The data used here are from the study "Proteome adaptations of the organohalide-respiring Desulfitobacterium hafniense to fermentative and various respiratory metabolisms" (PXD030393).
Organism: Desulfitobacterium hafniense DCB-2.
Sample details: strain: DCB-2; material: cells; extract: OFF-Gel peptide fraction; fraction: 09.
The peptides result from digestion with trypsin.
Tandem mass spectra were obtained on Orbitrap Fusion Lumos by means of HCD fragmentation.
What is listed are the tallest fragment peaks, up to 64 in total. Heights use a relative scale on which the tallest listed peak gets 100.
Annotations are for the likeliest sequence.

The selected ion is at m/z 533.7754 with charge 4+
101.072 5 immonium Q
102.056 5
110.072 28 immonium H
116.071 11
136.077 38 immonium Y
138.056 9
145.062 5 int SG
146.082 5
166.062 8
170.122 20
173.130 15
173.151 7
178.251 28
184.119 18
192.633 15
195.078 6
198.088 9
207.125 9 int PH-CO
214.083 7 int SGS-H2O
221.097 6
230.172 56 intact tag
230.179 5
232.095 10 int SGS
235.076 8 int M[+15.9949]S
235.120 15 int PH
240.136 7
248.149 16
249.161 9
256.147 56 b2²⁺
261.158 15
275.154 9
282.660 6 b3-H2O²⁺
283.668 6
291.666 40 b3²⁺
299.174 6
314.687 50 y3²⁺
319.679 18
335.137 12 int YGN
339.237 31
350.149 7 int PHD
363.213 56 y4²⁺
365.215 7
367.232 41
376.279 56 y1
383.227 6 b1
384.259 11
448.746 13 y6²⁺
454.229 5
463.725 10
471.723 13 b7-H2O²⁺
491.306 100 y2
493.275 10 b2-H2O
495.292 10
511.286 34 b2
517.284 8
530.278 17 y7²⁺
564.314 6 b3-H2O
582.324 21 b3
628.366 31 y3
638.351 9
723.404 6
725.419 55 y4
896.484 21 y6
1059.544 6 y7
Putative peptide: [+229.1629]-H[+15.9949]QAM[+15.9949]SGSLYGNPHDK[+229.1629] - 0.70